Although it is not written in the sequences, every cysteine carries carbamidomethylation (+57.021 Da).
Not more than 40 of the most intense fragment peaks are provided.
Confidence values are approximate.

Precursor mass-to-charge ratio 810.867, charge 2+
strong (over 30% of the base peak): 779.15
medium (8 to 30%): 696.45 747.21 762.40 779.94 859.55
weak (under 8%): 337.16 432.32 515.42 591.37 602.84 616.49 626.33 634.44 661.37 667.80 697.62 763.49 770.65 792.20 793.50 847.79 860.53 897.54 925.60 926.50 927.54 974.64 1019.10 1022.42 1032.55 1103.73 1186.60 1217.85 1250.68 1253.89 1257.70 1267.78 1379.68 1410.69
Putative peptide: KLEM[Oxidation]EDYPSFM[Oxidation]AK
Conf.: almost certain, 99%
Elemental formula: C71H109N15O24S2 | Calculated mass: 1619.7211 Da | Matched intensity: 30% | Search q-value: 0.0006 | From protein: Protein AATF (AATF, Q9NY61) | Position in protein: 342-354 | Observed mass: 1619.719 Da | Order not fixed by the main ion series: L2-E3, P8-K13
Peak labels: y6 = 696.45; y6+i = 697.62; y12^2 = 747.21; b6 = 762.40; b6+i = 763.49; y7 = 859.55; y7+i = 860.53; b7 = 925.60; b7+i = 926.50; y8 = 974.64; y9 = 1103.73; y10 = 1250.68

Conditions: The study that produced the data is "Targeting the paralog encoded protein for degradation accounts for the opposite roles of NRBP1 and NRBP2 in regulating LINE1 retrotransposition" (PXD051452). Organism of origin: Homo sapiens. Sample details: strain: MCF-7; material: cells; extract: immunoprecipitate, in-gel trypsin digest. Protease used: trypsin. Low-resolution MS/MS; allow 0.5 m/z on fragment masses.